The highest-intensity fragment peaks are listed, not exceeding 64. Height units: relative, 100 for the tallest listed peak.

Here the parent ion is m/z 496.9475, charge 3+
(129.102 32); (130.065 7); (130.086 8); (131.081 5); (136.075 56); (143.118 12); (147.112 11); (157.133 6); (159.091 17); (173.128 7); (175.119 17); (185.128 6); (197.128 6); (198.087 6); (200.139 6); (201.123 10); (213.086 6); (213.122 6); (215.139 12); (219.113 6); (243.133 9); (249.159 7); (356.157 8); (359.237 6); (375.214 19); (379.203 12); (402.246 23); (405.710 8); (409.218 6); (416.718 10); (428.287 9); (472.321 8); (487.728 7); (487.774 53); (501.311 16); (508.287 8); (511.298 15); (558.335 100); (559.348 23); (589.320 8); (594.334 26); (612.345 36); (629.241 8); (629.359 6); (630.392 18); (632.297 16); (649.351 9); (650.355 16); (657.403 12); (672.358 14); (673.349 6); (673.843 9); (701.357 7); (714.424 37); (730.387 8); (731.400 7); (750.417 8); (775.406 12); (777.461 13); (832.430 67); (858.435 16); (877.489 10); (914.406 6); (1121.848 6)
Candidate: (+57.02)-RSPLTYGVGVLNR
Estimated confidence: 55%
Other contenders: none in contention
Matched peaks: y1 = 175.119, y3 = 402.246, y4 = 501.311, y5 = 558.335, y6 = 657.403, y7 = 714.424, y8 = 877.489, b4 = 511.298, b5 = 612.345, b6 = 775.406, b7 = 832.430, b7(2+) = 416.718, b5-18 = 594.334, b6-18(2+) = 379.203, b12-17(2+) = 649.351, LT-18 internal = 197.128, LT internal = 215.139, imm. Y = 136.075

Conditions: Origin (species): Homo sapiens. The digest was prepared with trypsin. The instrument was Orbitrap Fusion Lumos, and the fragmentation method was HCD.